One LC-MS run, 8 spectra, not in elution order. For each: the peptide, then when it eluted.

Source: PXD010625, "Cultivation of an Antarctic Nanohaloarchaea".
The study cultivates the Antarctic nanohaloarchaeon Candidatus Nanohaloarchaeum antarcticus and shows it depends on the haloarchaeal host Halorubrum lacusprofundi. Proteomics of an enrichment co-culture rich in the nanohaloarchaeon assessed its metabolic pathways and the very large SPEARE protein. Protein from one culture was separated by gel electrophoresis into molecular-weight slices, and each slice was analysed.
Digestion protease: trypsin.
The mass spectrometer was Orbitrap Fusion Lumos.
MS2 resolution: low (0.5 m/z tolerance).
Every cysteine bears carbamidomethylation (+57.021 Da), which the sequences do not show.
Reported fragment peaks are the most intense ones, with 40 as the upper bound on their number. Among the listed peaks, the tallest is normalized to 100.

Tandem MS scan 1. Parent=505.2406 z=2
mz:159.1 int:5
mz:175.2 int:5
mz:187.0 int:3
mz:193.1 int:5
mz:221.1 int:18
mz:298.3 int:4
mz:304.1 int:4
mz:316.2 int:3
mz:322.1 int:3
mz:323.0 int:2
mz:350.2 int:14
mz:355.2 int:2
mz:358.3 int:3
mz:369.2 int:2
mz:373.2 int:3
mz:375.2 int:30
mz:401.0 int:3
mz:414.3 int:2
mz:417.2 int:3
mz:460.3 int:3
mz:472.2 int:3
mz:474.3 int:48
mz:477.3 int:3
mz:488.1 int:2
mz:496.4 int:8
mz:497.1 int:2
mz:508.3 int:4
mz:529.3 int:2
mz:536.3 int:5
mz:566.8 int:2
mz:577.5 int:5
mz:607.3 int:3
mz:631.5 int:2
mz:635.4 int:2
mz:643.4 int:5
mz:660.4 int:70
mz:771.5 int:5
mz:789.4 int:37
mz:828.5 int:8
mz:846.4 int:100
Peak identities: 175.2 y1, 304.1 y2, 375.2 y3, 474.3 y4, 660.4 y5, 789.4 y6, 846.4 y7, 221.1 b2, 350.2 b3, 536.3 b4, 635.4 b5, 358.3 y3-NH3, 643.4 y5-NH3, 771.5 y6-H2O, 828.5 y7-H2O, 193.1 a2, 322.1 a3, 508.3 a4, 607.3 a5, 496.4 parent-H2O(2+), 159.1 imm. W
Matches:
#1 YGEWVAER (99%)
RT (min): 27.8

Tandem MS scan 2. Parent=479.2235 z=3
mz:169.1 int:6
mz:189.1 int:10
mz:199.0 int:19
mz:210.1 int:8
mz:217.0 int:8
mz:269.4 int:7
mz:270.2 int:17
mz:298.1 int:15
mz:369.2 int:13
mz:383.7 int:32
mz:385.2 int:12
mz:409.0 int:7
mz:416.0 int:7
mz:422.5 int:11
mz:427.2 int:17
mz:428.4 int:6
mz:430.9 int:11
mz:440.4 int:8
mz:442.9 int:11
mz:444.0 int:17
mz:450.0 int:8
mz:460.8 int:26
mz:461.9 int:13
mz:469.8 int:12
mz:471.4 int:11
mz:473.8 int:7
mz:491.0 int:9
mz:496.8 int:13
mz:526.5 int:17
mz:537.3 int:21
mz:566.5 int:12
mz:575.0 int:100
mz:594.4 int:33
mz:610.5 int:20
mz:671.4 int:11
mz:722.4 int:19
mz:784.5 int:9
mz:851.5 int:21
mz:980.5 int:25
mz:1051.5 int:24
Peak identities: 369.2 y3, 440.4 y4, 537.3 y5, 269.4 y5(2+), 594.4 y6, 722.4 y7, 851.5 y8, 980.5 y9, 491.0 y9(2+), 1051.5 y10, 526.5 y10(2+), 575.0 y11(2+), 383.7 y11(3+), 610.5 y12(2+), 217.0 b2, 385.2 b4, 199.0 b2-H2O, 270.2 b3-H2O, 189.1 a2
Matches:
#1 DTAPAEEQGPAGHR (99%)
RT (min): 20.1

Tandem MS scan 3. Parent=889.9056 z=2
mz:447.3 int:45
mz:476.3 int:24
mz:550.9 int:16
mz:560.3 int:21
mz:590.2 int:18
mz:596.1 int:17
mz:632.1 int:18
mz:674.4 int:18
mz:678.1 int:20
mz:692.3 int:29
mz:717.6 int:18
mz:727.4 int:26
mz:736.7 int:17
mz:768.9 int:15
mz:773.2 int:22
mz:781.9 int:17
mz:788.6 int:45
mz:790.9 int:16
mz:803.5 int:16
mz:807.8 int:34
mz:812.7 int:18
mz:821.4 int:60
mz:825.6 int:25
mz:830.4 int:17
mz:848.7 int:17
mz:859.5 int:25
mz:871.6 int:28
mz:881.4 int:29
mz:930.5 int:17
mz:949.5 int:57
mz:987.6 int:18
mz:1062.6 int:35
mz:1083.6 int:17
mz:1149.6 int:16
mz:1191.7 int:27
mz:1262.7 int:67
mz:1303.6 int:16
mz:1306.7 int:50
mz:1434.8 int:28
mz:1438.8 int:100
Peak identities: 476.3 y4, 692.3 y6, 821.4 y7, 949.5 y8, 1062.6 y9, 1191.7 y10, 1306.7 y11, 1434.8 y12, 781.9 y13(2+), 825.6 y14(2+), 830.4 b7, 1303.6 b11, 674.4 y6-H2O, 560.3 a5, 930.5 a8
Matches:
#1 (+42.01)-SSQQDELKETDTEAR (99%)
RT (min): 23.9

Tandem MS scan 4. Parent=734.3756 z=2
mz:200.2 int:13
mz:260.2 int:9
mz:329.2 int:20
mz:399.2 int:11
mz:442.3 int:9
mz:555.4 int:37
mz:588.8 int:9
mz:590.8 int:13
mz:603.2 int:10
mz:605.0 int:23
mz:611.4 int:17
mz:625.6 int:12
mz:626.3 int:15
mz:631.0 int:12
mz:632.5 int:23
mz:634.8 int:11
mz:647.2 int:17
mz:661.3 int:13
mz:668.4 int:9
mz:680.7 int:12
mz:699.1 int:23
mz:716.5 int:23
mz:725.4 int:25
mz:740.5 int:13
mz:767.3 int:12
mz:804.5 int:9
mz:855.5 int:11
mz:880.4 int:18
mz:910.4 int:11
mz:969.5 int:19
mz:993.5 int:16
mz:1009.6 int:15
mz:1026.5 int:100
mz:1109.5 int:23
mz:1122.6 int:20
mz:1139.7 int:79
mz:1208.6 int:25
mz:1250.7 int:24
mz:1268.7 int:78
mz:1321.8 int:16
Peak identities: 260.2 y2, 611.4 y5, 740.5 y6, 855.5 y7, 969.5 y8, 1026.5 y9, 1139.7 y10, 1268.7 y11, 634.8 y11(2+), 699.1 y12(2+), 200.2 b2, 329.2 b3, 442.3 b4, 1109.5 b10, 555.4 b10(2+), 1208.6 b11, 605.0 b11(2+), 1321.8 b12, 661.3 b12(2+), 1009.6 y9-NH3, 1122.6 y10-NH3, 1250.7 y11-H2O, 725.4 parent-H2O(2+)
Matches:
#1 AKELGNDEHDVLK (99%)
RT (min): 22.9

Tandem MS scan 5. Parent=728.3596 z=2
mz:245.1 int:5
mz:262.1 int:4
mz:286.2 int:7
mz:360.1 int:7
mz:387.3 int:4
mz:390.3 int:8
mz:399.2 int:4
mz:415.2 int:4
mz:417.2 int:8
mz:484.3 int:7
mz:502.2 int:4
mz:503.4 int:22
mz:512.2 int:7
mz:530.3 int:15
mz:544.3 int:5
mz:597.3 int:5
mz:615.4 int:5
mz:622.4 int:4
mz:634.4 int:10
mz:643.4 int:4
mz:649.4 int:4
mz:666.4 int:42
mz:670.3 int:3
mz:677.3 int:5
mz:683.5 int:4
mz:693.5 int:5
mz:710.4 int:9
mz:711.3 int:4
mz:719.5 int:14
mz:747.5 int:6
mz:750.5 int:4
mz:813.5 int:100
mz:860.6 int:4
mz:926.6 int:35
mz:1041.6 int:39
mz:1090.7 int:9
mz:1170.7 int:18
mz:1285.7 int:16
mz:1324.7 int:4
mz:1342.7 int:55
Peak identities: 262.1 y2, 390.3 y3, 503.4 y4, 666.4 y5, 813.5 y6, 926.6 y7, 1041.6 y8, 1170.7 y9, 1285.7 y10, 1342.7 y11, 286.2 b3, 415.2 b4, 530.3 b5, 643.4 b6, 649.4 y5-NH3, 634.4 y10-H2O(2+), 1324.7 y11-H2O, 512.2 b5-H2O, 387.3 a4, 502.2 a5, 615.4 a6, 719.5 parent-H2O(2+)
Matches:
#1 IGDEDIFYLQSR (99%)
RT (min): 34.8

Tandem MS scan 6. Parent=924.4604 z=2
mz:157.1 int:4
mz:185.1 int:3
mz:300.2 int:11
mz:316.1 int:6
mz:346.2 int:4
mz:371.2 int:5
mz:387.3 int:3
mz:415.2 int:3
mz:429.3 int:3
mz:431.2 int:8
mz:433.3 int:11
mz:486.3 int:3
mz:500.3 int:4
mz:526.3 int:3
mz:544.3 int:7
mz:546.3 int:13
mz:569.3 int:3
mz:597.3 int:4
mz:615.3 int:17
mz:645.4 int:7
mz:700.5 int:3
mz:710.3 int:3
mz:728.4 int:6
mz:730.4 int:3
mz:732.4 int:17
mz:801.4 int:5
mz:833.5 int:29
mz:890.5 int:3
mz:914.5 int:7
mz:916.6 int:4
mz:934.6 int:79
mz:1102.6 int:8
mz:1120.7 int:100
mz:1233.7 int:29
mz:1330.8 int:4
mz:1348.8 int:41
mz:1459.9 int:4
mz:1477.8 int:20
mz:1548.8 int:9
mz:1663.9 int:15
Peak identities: 346.2 y3, 433.3 y4, 546.3 y5, 645.4 y6, 732.4 y7, 833.5 y8, 934.6 y9, 1120.7 y10, 1233.7 y11, 1348.8 y12, 1477.8 y13, 1548.8 y14, 1663.9 y15, 185.1 b2, 300.2 b3, 371.2 b4, 500.3 b5, 615.3 b6, 728.4 b7, 914.5 b8, 415.2 y4-H2O, 916.6 y9-H2O, 1102.6 y10-H2O, 1330.8 y12-H2O, 1459.9 y13-H2O, 730.4 y13-H2O(2+), 597.3 b6-H2O, 710.3 b7-H2O, 700.5 a7
Matches:
#1 AIDAEDLWTTSVLSGNR (99%)
RT (min): 38.1

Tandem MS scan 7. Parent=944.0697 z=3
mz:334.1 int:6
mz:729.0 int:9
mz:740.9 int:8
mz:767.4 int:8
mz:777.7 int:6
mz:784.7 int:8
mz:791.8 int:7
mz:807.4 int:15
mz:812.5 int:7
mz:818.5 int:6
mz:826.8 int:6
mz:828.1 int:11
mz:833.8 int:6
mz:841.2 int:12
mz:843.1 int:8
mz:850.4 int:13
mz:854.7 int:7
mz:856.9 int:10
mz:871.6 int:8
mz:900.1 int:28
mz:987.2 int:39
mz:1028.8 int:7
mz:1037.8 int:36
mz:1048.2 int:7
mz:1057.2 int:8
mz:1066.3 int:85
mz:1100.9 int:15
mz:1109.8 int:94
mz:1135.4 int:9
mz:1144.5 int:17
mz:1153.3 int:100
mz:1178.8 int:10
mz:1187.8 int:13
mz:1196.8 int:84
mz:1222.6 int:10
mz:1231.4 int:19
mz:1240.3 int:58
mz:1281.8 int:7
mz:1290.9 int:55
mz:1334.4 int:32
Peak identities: 1135.4 y12, 740.9 y17(2+), 784.7 y18(2+), 828.1 y19(2+), 871.6 y20(2+), 900.1 y21(2+), 987.2 y23(2+), 1037.8 y24(2+), 1066.3 y25(2+), 1109.8 y26(2+), 1153.3 y27(2+), 1196.8 y28(2+), 1240.3 y29(2+), 1290.9 y30(2+), 1334.4 y31(2+), 1057.2 y25-H2O(2+), 1187.8 y28-H2O(2+), 1281.8 y30-H2O(2+), 334.1 b3-H2O, 1100.9 y26-H2O(2+) or y26-NH3(2+), 1144.5 y27-NH3(2+) or y27-H2O(2+)
Matches:
#1 YSTSSSSGTSSGSSSGSSGGSSGSSGGSTRPR (99%)
RT (min): 18.8

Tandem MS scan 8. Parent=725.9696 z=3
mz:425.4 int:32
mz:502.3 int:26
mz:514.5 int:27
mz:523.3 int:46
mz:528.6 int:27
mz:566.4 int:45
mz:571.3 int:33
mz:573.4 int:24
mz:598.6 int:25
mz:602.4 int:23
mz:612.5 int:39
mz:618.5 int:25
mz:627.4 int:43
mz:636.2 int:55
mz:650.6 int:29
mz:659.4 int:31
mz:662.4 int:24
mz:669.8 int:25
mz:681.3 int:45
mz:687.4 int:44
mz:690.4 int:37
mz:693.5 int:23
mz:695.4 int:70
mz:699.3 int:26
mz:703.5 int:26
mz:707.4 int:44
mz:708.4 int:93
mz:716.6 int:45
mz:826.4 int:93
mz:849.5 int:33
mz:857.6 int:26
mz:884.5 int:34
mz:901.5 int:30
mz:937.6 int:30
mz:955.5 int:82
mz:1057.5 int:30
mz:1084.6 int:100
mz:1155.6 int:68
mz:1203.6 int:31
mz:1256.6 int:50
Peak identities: 566.4 y4, 695.4 y5, 826.4 y6, 955.5 y7, 1084.6 y8, 1155.6 y9, 1256.6 y10, 523.3 b4, 849.5 b7, 502.3 b9-H2O(2+), 602.4 b11-H2O(2+) or b5-H2O
Matches:
#1 TCNFPNDATAEEMEEVYR (99%)
RT (min): 33.0